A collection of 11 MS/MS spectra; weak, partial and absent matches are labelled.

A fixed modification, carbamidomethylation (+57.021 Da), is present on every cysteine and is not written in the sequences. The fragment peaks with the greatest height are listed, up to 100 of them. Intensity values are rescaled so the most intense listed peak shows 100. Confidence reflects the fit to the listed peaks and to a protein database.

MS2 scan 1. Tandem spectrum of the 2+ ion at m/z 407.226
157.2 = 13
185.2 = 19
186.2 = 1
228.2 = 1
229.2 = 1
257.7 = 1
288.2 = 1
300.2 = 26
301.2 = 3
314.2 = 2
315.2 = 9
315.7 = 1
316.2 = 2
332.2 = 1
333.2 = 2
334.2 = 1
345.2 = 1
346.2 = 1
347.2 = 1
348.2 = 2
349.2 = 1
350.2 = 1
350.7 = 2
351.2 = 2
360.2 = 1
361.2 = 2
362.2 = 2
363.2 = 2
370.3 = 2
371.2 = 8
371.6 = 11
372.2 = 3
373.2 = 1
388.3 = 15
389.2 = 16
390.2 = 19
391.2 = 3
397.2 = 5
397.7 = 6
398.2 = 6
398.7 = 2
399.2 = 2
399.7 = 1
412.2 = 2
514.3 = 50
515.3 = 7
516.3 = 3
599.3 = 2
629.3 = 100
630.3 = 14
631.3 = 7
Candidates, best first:
* ALDPELR 85%
Molecular formula: C35H60N10O12
Calculated mass: 812.4392 Da
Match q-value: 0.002
Peak labels:
514.3 → y4
629.3 → y5
315.2 → y5 2+
371.6 → y6 2+
185.2 → b2
300.2 → b3
397.2 → b4
157.2 → a2 or y1-H2O
398.2 → parent-H2O 2+
515.3 → y4 isotope
630.3 → y5 isotope

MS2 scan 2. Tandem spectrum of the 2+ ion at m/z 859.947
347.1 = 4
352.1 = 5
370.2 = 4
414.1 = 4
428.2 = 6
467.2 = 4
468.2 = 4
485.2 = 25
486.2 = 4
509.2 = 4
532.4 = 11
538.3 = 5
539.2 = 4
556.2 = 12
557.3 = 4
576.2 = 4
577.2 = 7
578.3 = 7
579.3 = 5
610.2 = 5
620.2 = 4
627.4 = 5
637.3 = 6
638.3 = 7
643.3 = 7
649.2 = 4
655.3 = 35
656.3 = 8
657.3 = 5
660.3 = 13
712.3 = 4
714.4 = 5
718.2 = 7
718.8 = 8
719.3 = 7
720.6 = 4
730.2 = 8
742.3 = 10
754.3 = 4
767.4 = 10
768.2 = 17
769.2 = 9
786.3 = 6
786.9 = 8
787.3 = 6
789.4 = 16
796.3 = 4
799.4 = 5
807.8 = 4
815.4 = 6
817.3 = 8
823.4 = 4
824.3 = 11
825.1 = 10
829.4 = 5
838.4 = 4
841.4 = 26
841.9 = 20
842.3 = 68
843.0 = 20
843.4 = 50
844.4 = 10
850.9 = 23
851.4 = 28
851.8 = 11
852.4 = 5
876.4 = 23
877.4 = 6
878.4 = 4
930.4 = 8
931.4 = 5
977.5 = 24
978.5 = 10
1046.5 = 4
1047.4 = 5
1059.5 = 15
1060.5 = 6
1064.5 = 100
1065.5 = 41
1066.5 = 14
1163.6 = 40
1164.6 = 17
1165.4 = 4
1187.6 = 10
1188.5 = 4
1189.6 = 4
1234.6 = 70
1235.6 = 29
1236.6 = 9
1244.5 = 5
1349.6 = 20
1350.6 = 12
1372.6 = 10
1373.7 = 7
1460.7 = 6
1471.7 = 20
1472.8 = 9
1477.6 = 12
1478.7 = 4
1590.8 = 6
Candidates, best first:
* KLQDAVSTSEQGQVTK 99%
Molecular formula: C71H123N21O28
Calculated mass: 1717.8846 Da
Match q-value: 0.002
Peak labels:
347.1 → y3
532.4 → y5
660.3 → y6
789.4 → y7
876.4 → y8
977.5 → y9
1064.5 → y10
1163.6 → y11
1234.6 → y12
1349.6 → y13
1477.6 → y14
1590.8 → y15
370.2 → b3
485.2 → b4
556.2 → b5
655.3 → b6
742.3 → b7
930.4 → b9
1059.5 → b10
1187.6 → b11
1244.5 → b12
1372.6 → b13
1471.7 → b14
643.3 → y6-NH3
1046.5 → y10-H2O
1047.4 → y10-NH3
1460.7 → y14-NH3
352.1 → b3-H2O
467.2 → b4-H2O
538.3 → b5-H2O
637.3 → b6-H2O
638.3 → b6-NH3
627.4 → a6
714.4 → a7
815.4 → a8
786.9 → b15 2+ or y15-H2O 2+
850.9 → parent-H2O 2+
486.2 → b4 isotope
557.3 → b5 isotope
656.3 → b6 isotope
877.4 → y8 isotope
931.4 → b9 isotope
978.5 → y9 isotope
1060.5 → b10 isotope
1065.5 → y10 isotope
1164.6 → y11 isotope
1188.5 → b11 isotope
1235.6 → y12 isotope
1350.6 → y13 isotope
1373.7 → b13 isotope
1472.8 → b14 isotope
1478.7 → y14 isotope

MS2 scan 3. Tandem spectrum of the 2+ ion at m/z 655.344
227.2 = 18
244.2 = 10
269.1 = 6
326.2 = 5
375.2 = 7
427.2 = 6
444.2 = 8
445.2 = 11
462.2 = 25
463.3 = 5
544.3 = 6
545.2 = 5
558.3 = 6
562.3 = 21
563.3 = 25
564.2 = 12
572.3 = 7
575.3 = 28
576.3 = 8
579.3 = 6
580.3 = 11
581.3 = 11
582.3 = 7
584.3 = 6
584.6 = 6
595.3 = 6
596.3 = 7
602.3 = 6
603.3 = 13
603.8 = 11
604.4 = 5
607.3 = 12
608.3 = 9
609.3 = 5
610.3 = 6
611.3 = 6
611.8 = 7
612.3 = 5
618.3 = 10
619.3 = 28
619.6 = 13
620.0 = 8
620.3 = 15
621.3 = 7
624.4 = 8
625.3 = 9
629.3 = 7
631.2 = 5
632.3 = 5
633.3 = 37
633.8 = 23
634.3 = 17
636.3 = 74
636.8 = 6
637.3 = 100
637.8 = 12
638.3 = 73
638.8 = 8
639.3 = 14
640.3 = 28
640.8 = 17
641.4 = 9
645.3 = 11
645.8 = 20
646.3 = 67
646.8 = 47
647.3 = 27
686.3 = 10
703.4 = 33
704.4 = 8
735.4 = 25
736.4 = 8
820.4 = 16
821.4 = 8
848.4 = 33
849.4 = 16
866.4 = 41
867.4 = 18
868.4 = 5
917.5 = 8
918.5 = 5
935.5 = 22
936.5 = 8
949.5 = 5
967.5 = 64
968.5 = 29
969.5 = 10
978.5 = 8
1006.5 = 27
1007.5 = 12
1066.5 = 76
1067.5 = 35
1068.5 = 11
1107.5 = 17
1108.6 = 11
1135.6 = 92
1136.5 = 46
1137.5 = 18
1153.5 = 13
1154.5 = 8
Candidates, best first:
* SRVTYQLSAER 99%
Molecular formula: C55H92N18O19
Calculated mass: 1308.6786 Da
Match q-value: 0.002
Peak labels:
375.2 → y3
462.2 → y4
575.3 → y5
703.4 → y6
866.4 → y7
967.5 → y8
1066.5 → y9
611.8 → y10 2+
244.2 → b2
607.3 → b5
735.4 → b6
848.4 → b7
935.5 → b8
1006.5 → b9
1135.6 → b10
445.2 → y4-NH3
558.3 → y5-NH3
686.3 → y6-NH3
949.5 → y8-H2O
227.2 → b2-NH3
326.2 → b3-NH3
427.2 → b4-NH3
917.5 → b8-H2O
820.4 → a7
1107.5 → a10
444.2 → b4 or y4-H2O
646.3 → parent-H2O 2+
463.3 → y4 isotope
576.3 → y5 isotope
704.4 → y6 isotope
736.4 → b6 isotope
867.4 → y7 isotope
936.5 → b8 isotope
968.5 → y8 isotope
1007.5 → b9 isotope
1067.5 → y9 isotope
1136.5 → b10 isotope

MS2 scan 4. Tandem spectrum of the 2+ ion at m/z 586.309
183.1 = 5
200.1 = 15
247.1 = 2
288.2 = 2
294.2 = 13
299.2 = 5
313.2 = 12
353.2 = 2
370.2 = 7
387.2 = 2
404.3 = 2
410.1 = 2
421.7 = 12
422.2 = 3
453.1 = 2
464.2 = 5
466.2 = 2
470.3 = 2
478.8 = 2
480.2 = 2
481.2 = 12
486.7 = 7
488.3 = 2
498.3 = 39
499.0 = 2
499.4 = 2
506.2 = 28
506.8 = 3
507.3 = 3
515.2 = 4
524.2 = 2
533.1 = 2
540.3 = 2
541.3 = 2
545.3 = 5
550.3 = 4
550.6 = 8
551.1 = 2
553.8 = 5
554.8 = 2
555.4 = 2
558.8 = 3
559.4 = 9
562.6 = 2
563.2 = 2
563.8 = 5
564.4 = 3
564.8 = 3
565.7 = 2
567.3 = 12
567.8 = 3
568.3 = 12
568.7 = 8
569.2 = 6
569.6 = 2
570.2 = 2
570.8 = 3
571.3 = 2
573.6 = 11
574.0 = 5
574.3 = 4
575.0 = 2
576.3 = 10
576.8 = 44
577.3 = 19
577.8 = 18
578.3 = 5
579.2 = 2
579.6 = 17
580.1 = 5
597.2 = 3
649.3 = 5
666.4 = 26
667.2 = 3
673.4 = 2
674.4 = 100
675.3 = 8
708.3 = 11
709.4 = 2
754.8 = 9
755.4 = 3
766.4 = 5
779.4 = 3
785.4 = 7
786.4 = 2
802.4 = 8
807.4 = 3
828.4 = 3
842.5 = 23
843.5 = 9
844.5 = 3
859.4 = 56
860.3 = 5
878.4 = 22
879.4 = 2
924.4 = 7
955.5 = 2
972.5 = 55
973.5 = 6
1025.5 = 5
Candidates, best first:
* AQIGQPAPDFK 99%
Molecular formula: C53H82N14O16
Calculated mass: 1170.6033 Da
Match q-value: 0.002
Peak labels:
294.2 → y2
506.2 → y4
674.4 → y6
802.4 → y7
859.4 → y8
972.5 → y9
200.1 → b2
313.2 → b3
370.2 → b4
498.3 → b5
666.4 → b7
878.4 → b9
1025.5 → b10
488.3 → y4-H2O
559.4 → y5-H2O
785.4 → y7-NH3
955.5 → y9-NH3
183.1 → b2-NH3
353.2 → b4-NH3
481.2 → b5-NH3
649.3 → b7-NH3
470.3 → a5
567.3 → a6
667.2 → b7 isotope
675.3 → y6 isotope
786.4 → y7-NH3 isotope
879.4 → b9 isotope
973.5 → y9 isotope

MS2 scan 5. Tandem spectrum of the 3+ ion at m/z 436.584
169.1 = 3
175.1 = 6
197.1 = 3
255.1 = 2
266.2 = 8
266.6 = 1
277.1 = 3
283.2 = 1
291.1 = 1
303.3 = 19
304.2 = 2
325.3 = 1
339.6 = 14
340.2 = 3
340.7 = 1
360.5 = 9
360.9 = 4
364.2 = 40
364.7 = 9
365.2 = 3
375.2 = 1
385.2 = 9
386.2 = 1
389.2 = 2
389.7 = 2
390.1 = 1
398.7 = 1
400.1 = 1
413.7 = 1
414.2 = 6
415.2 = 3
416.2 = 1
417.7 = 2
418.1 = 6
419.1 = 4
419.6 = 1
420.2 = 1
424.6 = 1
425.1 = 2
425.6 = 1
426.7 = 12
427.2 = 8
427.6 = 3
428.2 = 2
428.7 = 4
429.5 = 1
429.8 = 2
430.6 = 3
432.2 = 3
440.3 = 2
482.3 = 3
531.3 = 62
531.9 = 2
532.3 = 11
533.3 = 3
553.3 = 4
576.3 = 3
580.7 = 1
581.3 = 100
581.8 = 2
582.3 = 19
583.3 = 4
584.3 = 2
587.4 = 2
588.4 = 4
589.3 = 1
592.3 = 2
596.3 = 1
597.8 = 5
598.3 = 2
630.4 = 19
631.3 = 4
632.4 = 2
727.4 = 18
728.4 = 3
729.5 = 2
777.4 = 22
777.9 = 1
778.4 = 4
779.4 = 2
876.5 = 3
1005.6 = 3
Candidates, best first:
* (+42.01)-ADRPVPVVEKR 99%
Molecular formula: C57H98N18O17
Calculated mass: 1306.7357 Da
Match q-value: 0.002
Peak labels:
175.1 → y1
303.3 → y2
432.2 → y3
531.3 → y4
266.2 → y4 2+
630.4 → y5
727.4 → y6
364.2 → y6 2+
360.5 → y9 3+
597.8 → y10 2+
385.2 → b3
482.3 → b4
581.3 → b5
339.6 → b6 2+
777.4 → b7
876.5 → b8
1005.6 → b9
386.2 → b3 isotope
631.3 → y5 isotope
728.4 → y6 isotope

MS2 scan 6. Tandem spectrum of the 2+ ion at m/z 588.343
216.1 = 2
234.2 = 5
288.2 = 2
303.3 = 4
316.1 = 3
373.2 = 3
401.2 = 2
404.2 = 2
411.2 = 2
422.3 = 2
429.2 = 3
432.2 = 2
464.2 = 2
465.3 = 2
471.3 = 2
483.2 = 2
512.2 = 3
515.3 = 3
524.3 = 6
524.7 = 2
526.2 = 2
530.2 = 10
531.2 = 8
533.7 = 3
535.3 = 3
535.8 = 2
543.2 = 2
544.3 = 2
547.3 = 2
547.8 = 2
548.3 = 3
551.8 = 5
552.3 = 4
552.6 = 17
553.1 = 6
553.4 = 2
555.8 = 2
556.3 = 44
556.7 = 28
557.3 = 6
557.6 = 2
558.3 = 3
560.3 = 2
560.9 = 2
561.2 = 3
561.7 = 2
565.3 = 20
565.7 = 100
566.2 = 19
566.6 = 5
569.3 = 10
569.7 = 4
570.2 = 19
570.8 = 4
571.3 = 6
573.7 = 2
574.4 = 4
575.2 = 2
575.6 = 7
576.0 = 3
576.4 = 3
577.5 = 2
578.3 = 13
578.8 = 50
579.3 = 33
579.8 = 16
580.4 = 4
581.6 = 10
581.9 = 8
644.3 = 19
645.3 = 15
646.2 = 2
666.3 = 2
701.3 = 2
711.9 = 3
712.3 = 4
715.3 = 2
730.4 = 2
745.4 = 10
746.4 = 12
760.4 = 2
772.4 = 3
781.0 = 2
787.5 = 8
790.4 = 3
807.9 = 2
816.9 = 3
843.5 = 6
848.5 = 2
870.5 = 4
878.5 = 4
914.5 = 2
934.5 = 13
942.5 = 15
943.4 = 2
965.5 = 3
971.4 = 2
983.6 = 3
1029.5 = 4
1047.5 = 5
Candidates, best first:
* KIM(+15.99)GGVGLAVSK 99%
Molecular formula: C51H94N14O15S
Calculated mass: 1174.6744 Da
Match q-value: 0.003
Peak labels:
234.2 → y2
787.5 → y9
934.5 → y10
1047.5 → y11
772.4 → b8
843.5 → b9
942.5 → b10
429.2 → b4-NH3
579.3 → parent-H2O 2+
943.4 → b10 isotope

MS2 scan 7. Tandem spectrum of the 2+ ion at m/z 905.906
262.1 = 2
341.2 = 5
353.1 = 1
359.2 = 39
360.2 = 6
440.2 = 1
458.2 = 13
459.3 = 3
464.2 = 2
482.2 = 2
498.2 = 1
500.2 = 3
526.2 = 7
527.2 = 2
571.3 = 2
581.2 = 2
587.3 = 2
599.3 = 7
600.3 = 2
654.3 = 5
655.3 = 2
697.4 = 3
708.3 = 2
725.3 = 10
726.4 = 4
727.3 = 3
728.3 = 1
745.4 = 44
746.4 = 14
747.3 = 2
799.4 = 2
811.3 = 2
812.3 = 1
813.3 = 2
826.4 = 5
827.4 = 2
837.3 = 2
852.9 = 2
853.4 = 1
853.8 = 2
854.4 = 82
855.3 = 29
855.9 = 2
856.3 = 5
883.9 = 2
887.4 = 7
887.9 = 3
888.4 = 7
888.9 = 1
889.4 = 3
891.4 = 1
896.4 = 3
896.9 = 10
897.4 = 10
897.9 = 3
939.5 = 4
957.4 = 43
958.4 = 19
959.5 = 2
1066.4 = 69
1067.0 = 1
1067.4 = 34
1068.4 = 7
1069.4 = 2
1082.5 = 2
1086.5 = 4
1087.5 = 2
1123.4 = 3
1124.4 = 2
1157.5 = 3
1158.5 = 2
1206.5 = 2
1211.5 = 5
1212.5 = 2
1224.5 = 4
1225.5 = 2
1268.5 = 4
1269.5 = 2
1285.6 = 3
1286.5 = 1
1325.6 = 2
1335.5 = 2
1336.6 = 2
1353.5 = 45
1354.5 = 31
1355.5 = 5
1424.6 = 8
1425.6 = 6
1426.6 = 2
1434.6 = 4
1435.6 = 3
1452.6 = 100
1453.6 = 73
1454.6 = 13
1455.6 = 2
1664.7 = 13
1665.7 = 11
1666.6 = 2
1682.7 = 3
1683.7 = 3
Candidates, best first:
* (-17.03)-QREEQAEPDGTEVPDK 99%
Molecular formula: C74H115N21O32
Calculated mass: 1809.8017 Da
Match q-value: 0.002
Peak labels:
262.1 → y2
359.2 → y3
458.2 → y4
587.3 → y5
745.4 → y7
957.4 → y9
1086.5 → y10
1157.5 → y11
1285.6 → y12
526.2 → b4
654.3 → b5
725.3 → b6
854.4 → b7
1066.4 → b9
1123.4 → b10
1224.5 → b11
1353.5 → b12
1452.6 → b13
1664.7 → b15
341.2 → y3-H2O
939.5 → y9-H2O
1268.5 → y12-NH3
1682.7 → y15-NH3
1335.5 → b12-H2O
1434.6 → b13-H2O
697.4 → a6
826.4 → a7
1424.6 → a13
896.9 → parent-H2O 2+
360.2 → y3 isotope
459.3 → y4 isotope
527.2 → b4 isotope
655.3 → b5 isotope
726.4 → b6 isotope
746.4 → y7 isotope
855.3 → b7 isotope
958.4 → y9 isotope
1087.5 → y10 isotope
1124.4 → b10 isotope
1158.5 → y11 isotope
1225.5 → b11 isotope
1269.5 → y12-NH3 isotope
1286.5 → y12 isotope
1354.5 → b12 isotope
1453.6 → b13 isotope
1665.7 → b15 isotope
1683.7 → y15-NH3 isotope

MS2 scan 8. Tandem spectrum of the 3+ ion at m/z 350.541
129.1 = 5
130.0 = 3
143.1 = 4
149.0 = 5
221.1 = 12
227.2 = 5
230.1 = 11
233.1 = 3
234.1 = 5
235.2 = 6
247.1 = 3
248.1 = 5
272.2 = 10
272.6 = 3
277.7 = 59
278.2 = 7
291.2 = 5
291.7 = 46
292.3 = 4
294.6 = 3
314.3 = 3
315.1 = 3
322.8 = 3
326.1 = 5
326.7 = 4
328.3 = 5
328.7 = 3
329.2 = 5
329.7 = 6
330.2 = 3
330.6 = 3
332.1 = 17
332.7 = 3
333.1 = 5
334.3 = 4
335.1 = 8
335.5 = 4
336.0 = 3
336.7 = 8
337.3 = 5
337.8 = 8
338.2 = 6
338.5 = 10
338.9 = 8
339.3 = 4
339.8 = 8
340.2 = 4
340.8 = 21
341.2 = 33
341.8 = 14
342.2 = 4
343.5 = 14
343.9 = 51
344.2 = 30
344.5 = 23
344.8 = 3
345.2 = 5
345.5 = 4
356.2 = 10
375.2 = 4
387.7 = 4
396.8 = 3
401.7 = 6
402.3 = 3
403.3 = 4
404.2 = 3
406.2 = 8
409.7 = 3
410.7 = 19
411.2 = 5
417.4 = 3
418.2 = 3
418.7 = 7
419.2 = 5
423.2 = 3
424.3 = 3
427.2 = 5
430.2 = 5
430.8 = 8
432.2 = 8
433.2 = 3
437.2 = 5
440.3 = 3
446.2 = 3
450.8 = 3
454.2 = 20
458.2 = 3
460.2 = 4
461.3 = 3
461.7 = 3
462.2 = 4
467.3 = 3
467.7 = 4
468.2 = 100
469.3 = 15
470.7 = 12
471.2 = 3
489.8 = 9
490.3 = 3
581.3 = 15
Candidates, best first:
* QSGPVLVPPR 25%
Peak labels:
272.2 → y2
468.2 → y4
581.3 → y5
340.8 → y6 2+
291.7 → b6 2+ or y5 2+
344.5 → parent-H2O 3+

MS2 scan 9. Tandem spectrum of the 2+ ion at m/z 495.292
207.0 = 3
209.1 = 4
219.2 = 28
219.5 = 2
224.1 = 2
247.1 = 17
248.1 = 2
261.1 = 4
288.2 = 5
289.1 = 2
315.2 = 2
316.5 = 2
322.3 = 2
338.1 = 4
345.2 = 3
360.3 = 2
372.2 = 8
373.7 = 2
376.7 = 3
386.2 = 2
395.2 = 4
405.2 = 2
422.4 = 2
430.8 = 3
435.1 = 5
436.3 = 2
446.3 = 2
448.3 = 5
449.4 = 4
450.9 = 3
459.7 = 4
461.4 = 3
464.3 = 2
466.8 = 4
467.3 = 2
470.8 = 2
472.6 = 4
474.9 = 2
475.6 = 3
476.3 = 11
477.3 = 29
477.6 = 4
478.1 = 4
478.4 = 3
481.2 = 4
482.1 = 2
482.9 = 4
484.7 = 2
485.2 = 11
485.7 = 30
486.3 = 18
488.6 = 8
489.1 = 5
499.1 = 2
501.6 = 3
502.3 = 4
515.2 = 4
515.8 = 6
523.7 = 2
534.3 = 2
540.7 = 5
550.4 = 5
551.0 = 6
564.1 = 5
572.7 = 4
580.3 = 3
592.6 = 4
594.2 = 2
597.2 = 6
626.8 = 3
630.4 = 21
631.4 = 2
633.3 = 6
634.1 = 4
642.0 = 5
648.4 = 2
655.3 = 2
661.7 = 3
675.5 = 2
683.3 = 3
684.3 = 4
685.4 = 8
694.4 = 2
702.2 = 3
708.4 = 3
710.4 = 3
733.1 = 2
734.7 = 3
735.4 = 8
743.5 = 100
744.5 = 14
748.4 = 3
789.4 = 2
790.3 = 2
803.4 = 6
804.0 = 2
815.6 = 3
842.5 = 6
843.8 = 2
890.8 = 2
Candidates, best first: none found

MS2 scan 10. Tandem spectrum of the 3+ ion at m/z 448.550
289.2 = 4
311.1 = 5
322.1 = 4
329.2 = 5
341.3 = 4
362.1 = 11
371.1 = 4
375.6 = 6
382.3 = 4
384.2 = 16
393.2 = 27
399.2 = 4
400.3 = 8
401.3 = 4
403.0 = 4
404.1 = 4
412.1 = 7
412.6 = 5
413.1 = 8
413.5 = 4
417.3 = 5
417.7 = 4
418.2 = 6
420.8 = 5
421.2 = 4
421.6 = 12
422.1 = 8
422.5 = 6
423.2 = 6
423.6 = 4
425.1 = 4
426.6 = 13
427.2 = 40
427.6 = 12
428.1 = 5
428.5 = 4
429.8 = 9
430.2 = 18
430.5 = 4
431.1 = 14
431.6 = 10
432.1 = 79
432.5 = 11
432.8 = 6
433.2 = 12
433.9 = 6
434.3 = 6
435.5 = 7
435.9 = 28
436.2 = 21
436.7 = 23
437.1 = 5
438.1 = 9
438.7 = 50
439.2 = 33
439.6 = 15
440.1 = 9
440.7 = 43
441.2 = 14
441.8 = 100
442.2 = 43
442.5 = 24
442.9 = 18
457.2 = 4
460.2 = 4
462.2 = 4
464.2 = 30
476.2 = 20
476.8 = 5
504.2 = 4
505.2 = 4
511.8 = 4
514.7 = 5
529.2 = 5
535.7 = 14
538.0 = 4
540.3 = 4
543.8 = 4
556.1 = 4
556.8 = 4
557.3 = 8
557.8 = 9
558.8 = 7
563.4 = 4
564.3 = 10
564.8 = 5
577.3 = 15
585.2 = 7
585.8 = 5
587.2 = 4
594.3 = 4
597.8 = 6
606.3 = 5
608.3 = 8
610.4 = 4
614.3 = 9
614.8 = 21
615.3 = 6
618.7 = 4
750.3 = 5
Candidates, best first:
* KNHEEELAAM(+15.99)R 60%
Peak labels:
322.1 → y2
393.2 → y3
464.2 → y4
577.3 → y5
384.2 → b6 2+
440.7 → b7 2+
476.2 → b8 2+

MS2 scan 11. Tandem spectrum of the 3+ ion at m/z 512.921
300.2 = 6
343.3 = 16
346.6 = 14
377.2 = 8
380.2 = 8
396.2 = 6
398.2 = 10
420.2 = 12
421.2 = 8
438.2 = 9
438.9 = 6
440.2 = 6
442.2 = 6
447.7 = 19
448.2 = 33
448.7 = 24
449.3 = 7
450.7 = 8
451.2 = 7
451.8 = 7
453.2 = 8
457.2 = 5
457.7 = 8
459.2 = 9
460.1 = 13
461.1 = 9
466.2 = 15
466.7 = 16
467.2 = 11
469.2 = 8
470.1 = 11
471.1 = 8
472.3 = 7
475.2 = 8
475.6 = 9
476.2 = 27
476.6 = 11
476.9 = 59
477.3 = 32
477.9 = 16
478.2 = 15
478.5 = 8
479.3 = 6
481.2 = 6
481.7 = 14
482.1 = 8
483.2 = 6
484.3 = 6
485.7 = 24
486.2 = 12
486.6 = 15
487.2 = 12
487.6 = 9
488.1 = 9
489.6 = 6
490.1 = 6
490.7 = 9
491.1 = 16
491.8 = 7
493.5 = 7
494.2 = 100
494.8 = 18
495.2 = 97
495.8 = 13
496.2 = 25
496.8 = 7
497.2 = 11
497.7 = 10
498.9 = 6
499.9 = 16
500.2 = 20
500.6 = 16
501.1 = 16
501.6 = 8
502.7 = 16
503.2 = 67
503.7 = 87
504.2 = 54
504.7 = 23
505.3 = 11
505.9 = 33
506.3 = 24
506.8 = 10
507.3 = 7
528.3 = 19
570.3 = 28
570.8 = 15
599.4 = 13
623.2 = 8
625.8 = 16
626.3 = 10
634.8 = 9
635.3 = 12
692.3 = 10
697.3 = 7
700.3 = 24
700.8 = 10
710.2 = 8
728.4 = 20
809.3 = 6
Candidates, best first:
* HMEPQSVEAGKPAR 98%
Molecular formula: C64H105N21O21S
Calculated mass: 1535.7515 Da
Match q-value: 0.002
Peak labels:
343.3 → y3
528.3 → y5
599.4 → y6
728.4 → y7
457.7 → y9 2+
570.3 → y11 2+
634.8 → y12 2+
700.3 → y13 2+
398.2 → b3
623.2 → b5
710.2 → b6
809.3 → b7

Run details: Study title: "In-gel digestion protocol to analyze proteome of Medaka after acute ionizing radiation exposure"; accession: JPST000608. Enzyme used for proteolysis: trypsin. MS2 resolution: low (0.5 m/z tolerance).